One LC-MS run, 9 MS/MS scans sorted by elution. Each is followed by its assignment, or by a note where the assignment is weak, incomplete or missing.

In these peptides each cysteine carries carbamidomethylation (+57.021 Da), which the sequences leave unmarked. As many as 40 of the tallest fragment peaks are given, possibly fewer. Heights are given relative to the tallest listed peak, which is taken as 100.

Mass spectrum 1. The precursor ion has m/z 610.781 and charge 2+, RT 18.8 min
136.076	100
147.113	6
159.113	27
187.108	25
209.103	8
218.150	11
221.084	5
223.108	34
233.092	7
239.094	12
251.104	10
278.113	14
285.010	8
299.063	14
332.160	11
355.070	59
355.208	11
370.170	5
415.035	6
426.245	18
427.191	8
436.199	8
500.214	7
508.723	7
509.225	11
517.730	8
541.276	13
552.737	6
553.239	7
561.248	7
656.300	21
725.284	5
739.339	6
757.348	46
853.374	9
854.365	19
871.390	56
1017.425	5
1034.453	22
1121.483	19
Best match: VSYNTDDAHAK 99%
Modifications: none | Bond coverage: 10 of 10 | Precursor neutral mass: 1219.547 Da | Order not fixed by the main ion series: none
Peak annotations: 147.113 y1; 218.150 y2; 355.208 y3; 426.245 y4; 541.276 y5; 656.300 y6; 757.348 y7; 871.390 y8; 436.199 y8(2+); 1034.453 y9; 517.730 y9(2+); 1121.483 y10; 561.248 y10(2+); 187.108 b2; 739.339 y7-H2O; 370.170 y7-H2O(2+); 853.374 y8-H2O; 854.365 y8-NH3; 427.191 y8-H2O(2+); 1017.425 y9-NH3; 508.723 y9-H2O(2+); 552.737 y10-NH3(2+); 332.160 b3-H2O; 159.113 a2; 209.103 int. AH; 223.108 int. SY-CO; 233.092 int. SY-H2O; 251.104 int. SY; 278.113 int. YN; 136.076 Imm-Y; 553.239 y10-NH3(2+) 13C

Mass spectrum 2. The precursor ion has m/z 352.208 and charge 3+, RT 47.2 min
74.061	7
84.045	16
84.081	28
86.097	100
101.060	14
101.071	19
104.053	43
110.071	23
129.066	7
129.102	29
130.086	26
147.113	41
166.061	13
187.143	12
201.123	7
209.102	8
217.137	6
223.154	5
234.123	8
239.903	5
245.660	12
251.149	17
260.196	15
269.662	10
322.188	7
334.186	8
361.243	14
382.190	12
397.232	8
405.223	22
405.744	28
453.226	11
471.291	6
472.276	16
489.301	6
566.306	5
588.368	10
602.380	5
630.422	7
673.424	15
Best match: MIHALQTLK 99%
Modifications: none | Bond coverage: 7 of 8 | Precursor neutral mass: 1053.602 Da | Order not fixed by the main ion series: M1-I2
Peak annotations: 147.113 y1; 74.061 y1(2+); 260.196 y2; 361.243 y3; 489.301 y4; 602.380 y5; 673.424 y6; 405.744 y7(2+); 382.190 b3; 453.226 b4; 566.306 b5; 129.102 y1-H2O; 130.086 y1-NH3; 471.291 y4-H2O; 472.276 y4-NH3; 397.232 y7-NH3(2+); 217.137 a2; 209.102 int. HA; 223.154 int. IH-CO; 251.149 int. IH; 322.188 int. IHA; 84.045 Imm-Q-NH3; 84.081 Imm-K-NH3; 86.097 Imm-L/I; 101.071 Imm-Q; 104.053 Imm-M; 110.071 Imm-H

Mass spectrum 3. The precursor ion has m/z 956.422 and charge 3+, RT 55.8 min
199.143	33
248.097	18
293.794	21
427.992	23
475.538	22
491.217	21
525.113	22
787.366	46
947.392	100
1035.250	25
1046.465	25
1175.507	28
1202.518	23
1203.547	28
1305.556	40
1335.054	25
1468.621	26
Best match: VVSGYTGGHTENPTYEEVCSETTGHR 60%
Precursor neutral mass: 2866.244 Da
Peak annotations: 787.366 y7; 947.392 y8; 1046.465 y9; 1175.507 y10; 1335.054 y24(2+); 199.143 b2

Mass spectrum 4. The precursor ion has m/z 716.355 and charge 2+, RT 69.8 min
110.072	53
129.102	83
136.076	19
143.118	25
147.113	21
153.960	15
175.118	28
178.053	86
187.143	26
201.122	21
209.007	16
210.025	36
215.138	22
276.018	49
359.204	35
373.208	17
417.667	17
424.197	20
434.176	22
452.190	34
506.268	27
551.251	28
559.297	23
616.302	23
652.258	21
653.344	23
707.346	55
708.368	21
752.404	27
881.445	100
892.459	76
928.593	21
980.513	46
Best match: EAGGHVEVFFPSR 99%
Modifications: none | Bond coverage: 9 of 12 | Precursor neutral mass: 1430.695 Da | Order not fixed by the main ion series: E1-A2, P11-S12
Peak annotations: 175.118 y1; 359.204 y3; 506.268 y4; 653.344 y5; 752.404 y6; 881.445 y7; 980.513 y8; 559.297 y9(2+); 616.302 y11(2+); 452.190 b5; 551.251 b6; 434.176 b5-H2O; 707.346 precursor-H2O(2+); 110.072 Imm-H

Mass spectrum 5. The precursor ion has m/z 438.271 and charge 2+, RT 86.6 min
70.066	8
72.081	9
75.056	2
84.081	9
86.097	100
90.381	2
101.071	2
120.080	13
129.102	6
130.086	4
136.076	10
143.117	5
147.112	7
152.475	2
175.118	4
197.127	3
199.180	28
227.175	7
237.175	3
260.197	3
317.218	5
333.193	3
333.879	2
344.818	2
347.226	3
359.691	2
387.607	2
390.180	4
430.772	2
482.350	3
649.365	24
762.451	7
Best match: ILGFQGLK 99%
Modifications: none | Bond coverage: 5 of 7 | Precursor neutral mass: 874.527 Da | Order not fixed by the main ion series: G3-Q5
Peak annotations: 147.112 y1; 260.197 y2; 317.218 y3; 649.365 y6; 762.451 y7; 227.175 b2; 129.102 y1-H2O; 130.086 y1-NH3; 199.180 a2; 390.180 int. GFQG; 84.081 Imm-K-NH3; 86.097 Imm-L/I; 101.071 Imm-Q; 120.080 Imm-F

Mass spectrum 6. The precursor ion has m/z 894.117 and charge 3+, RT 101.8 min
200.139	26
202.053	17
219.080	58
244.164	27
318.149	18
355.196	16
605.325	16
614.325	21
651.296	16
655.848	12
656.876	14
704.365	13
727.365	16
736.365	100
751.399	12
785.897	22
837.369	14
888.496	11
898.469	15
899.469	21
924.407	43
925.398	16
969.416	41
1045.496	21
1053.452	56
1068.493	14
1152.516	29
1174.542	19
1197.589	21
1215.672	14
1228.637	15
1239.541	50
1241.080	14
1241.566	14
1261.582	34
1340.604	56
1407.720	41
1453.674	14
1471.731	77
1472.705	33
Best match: AKEEAEKLGGLTITSVESWYDEPK 90%
Modifications: none | Bond coverage: 11 of 23 | Precursor neutral mass: 2679.329 Da | Order not fixed by the main ion series: A1-K2, E3-L8, G9-T12, Y20-E22, P23-K24
Peak annotations: 244.164 y2; 651.296 y5; 837.369 y6; 924.407 y7; 1053.452 y8; 1152.516 y9; 1239.541 y10; 1340.604 y11; 1453.674 y12; 1241.080 y22(2+); 200.139 b2; 899.469 b8; 614.325 b12(2+); 355.196 y3-H2O; 605.325 b12-H2O(2+)

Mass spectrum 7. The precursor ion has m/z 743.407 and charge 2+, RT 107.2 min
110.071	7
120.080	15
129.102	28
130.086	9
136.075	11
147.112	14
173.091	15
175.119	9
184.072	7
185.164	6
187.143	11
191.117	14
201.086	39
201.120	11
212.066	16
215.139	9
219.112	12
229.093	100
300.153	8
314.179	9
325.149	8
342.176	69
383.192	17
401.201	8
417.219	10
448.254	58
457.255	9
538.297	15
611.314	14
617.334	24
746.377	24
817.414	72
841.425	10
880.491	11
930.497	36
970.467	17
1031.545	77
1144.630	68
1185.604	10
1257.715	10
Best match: NNILTIAESLNQR 99%
Modifications: none | Bond coverage: 9 of 12 | Precursor neutral mass: 1484.799 Da | Order not fixed by the main ion series: S9-L10, N11-Q12
Peak annotations: 175.119 y1; 417.219 y3; 617.334 y5; 746.377 y6; 817.414 y7; 930.497 y8; 1031.545 y9; 1144.630 y10; 1257.715 y11; 229.093 b2; 342.176 b3; 212.066 b2-NH3; 325.149 b3-NH3; 538.297 b5-H2O; 314.179 a3; 187.143 int. LT-CO; 215.139 int. LT
Likely co-fragmented peptide: AEVTIEVMYPGFK [z=2] - 147.112 y1; 201.086 b2; 300.153 b3; 401.201 b4; 448.254 y4; 611.314 y5; 841.425 y7; 970.467 y8

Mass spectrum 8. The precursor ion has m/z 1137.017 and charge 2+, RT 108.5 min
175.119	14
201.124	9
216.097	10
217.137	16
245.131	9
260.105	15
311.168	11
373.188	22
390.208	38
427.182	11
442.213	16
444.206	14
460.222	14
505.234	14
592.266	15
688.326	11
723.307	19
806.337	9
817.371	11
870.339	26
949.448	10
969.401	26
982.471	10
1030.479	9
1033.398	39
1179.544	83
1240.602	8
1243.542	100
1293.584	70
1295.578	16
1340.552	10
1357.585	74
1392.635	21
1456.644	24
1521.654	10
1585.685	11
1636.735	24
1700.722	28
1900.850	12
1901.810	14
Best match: LMQSLDEVNPIYM[Oxidation]MSDSGAR 98%
Modifications: oxidation on M13 | Bond coverage: 15 of 19 | Precursor neutral mass: 2272.019 Da | Order not fixed by the main ion series: L1-M2, P10-I11, S17-A19
Peak annotations: 175.119 y1; 390.208 y4; 505.234 y5; 592.266 y6; 723.307 y7; 870.339 y8; 1033.398 y9; 1243.542 y11; 1357.585 y12; 1456.644 y13; 1585.685 y14; 1700.722 y15; 1900.850 y17; 245.131 b2; 373.188 b3; 460.222 b4; 688.326 b6; 817.371 b7; 1030.479 b9; 1240.602 b11; 806.337 y8-CH4SO; 969.401 y9-CH4SO; 1179.544 y11-CH4SO; 1293.584 y12-CH4SO; 1340.552 y12-NH3; 442.213 b4-H2O; 217.137 a2; 201.124 int. SL; 216.097 int. QS; 260.105 int. MQ; 311.168 int. VNP; 444.206 int. QSLD

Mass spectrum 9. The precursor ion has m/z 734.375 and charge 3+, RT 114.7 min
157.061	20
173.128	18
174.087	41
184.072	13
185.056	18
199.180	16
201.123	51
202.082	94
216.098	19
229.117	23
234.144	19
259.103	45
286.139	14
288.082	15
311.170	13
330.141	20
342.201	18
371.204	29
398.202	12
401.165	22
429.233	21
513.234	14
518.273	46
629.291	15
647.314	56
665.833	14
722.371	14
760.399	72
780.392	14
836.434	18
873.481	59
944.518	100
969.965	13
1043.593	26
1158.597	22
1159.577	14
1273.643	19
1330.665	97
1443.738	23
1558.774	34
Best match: NSGASLIDIGDDVALLEFHSK 99%
Modifications: none | Bond coverage: 16 of 20 | Precursor neutral mass: 2200.103 Da | Order not fixed by the main ion series: N1-S2, S5-L6, S20-K21
Peak annotations: 234.144 y2; 371.204 y3; 518.273 y4; 647.314 y5; 760.399 y6; 873.481 y7; 944.518 y8; 1043.593 y9; 1273.643 y11; 1330.665 y12; 665.833 y12(2+); 1443.738 y13; 722.371 y13(2+); 1558.774 y14; 836.434 y15(2+); 202.082 b2; 259.103 b3; 330.141 b4; 184.072 b2-H2O; 185.056 b2-NH3; 513.234 b6-NH3; 174.087 a2; 173.128 int. SL-CO; 201.123 int. SL; 216.098 int. SGA; 229.117 int. ID; 286.139 int. DIG; 288.082 int. GDD; 342.201 int. LID; 401.165 int. DIGD; 429.233 int. SLID

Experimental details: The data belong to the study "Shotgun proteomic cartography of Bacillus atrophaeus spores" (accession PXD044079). The sample originates from Bacillus atrophaeus ATCC 9372. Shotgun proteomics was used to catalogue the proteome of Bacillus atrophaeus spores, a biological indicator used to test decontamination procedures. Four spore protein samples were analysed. Sample details: strain: ATCC 9372; material: spores; extract: SDS-PAGE single band, trypsin digest. Peptides were generated by digestion with trypsin. Measured on Q Exactive HF.